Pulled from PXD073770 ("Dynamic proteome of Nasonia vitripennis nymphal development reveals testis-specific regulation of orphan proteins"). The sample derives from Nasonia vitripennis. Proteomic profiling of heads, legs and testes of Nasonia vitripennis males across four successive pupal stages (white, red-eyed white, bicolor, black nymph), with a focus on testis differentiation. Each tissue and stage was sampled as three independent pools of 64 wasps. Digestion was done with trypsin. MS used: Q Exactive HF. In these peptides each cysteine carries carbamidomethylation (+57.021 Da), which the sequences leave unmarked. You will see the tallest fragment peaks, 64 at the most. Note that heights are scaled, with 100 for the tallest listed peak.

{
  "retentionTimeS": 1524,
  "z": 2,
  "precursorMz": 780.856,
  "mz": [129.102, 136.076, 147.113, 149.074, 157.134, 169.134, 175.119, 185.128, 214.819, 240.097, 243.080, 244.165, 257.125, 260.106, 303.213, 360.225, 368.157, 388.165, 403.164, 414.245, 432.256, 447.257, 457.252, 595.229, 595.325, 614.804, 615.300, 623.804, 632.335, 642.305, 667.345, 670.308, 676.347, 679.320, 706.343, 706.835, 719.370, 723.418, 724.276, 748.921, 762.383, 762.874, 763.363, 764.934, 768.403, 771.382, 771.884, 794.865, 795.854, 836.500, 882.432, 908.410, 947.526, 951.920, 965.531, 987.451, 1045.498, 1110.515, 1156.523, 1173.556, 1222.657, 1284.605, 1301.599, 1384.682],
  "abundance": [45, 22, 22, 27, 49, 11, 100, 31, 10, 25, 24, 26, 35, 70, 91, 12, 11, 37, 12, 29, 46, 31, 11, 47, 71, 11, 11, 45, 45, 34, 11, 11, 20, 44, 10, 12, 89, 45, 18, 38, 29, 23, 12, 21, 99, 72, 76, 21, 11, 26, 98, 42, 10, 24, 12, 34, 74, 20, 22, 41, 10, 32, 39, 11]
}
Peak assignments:
y_1-18: 129.102
imm(Y): 136.076
y_1: 147.113
b_2-17: 243.080
b_2: 260.106
y_3: 360.225
b_3: 388.165
y_4: 447.257
y_6: 632.335
y_11-18^2: 642.305
y_12-18^2: 706.343
y_12-17^2: 706.835
y_7: 719.370
y_8: 882.432
y_9: 1045.498
y_10-17: 1156.523
y_10: 1173.556
y_11: 1301.599
Best match: MQQQYYSGQSNVK
Confidence in the match: confident
Lower-ranked matches: none found
Mods: none; Theoretical neutral mass: 1559.7038 Da; Stretches of unproven order: M1-Q2, G8-Q9, N11-V12